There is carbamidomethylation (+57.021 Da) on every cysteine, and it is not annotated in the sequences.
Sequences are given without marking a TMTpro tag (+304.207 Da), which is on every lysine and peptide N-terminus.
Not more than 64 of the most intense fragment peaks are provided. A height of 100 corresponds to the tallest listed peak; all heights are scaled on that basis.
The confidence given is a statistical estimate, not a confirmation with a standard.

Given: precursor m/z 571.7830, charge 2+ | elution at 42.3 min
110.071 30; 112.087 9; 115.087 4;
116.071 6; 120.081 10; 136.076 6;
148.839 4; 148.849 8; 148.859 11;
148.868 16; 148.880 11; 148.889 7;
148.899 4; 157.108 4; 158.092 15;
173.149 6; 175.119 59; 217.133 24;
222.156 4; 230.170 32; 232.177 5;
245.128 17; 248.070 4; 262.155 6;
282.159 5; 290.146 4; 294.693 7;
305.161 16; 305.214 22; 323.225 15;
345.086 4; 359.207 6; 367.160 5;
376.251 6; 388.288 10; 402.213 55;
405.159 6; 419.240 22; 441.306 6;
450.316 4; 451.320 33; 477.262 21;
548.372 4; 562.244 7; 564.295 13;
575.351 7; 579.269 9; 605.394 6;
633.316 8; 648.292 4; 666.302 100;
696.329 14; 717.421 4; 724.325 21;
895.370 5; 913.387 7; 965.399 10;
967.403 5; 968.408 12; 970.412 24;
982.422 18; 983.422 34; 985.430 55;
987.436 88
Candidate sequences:
1. GDSCPFR - secure
Mods: only the fixed ones
Elemental formula: C42[13C]7H76N12[15N]2O15S
Calculated monoisotopic mass: 1141.5511 Da
Mass error: +0.3 ppm
Bonds covered: 4 of 6
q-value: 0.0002
Protein's organism: Mus musculus
Neutral mass: 1141.551 Da
Order not shown by the fragments: G1-D2, P5-F6
Peaks accounted for: y5 = 666.302, y1 = 175.119, y3-17 = 402.213, tag ion = 305.214, y3 = 419.240, b4 = 724.325, b2 = 477.262, y2-17 = 305.161, y1-17 = 158.092, a4 = 696.329, b3 = 564.295, imm(F) = 120.081, imm(R-17) = 112.087, y4 = 579.269, y4-17 = 562.244, CPF internal = 405.159, y5-18 = 648.292, y1-18 = 157.108

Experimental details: Sample organism: Mus musculus. The sample: material: chondrocytes; extract: total protein (unenriched); fraction: 08. Peptides were generated by digestion with trypsin. Instrument of acquisition: Orbitrap Fusion Lumos.